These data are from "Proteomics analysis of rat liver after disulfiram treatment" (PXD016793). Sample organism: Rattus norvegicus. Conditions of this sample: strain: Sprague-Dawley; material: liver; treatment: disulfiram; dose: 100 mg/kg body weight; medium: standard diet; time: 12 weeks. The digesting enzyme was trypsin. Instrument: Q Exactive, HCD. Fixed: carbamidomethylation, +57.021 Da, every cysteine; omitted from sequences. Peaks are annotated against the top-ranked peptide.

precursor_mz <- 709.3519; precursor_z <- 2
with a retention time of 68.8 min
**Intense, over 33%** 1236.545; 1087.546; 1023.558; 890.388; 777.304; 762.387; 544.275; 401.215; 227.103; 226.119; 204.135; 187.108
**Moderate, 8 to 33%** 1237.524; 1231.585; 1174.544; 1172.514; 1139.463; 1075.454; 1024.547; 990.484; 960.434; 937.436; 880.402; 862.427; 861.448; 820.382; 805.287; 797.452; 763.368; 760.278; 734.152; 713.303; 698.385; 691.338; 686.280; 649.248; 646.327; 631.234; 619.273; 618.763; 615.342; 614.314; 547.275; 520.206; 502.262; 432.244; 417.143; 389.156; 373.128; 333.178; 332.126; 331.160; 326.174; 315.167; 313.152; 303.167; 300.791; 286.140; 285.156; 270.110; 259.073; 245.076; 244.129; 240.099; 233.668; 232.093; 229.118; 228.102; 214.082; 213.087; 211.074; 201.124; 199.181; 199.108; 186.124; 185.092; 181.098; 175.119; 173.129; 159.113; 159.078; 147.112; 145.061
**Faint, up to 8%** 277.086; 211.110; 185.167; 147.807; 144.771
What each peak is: 175.119: y(1), 401.215: y(3), 502.262: y(4), 615.342: y(5), 762.387: y(6), 861.448: y(7), 990.484: y(8), 1087.546: y(9), 544.275: y(9)++, 1231.585: y(11), 187.108: b(2), 244.129: b(3), 331.160: b(4), 698.385: y(6)-CH4SO, 797.452: y(7)-CH4SO, 226.119: b(3)-H2O, 313.152: b(4)-H2O, 159.113: a(2), 303.167: a(4), 214.082: internal-SGS-H2O, 232.093: internal-SGS, 326.174: internal-PEV
Plausible peptides:
1) VSGSPEVM[+15.9949]LTPER (prob. 0.99)
PTMs: oxidation on M8; Theoretical neutral mass: 1416.6919 Da; Share of listed intensity explained: 37%; Bonds covered: 10 of 12
Apparently also in the isolation window: M[+15.9949]EKDEQIPDGM[+15.9949]CIDVEGK, charge 3, m/z 709.31; its peaks: 147.112: y(1), 204.135: y(2), 277.086: b(2), 333.178: y(3), 432.244: y(4), 520.206: b(4), 547.275: y(5), 649.248: b(5), 777.304: b(6), 820.382: y(7), 890.388: b(7)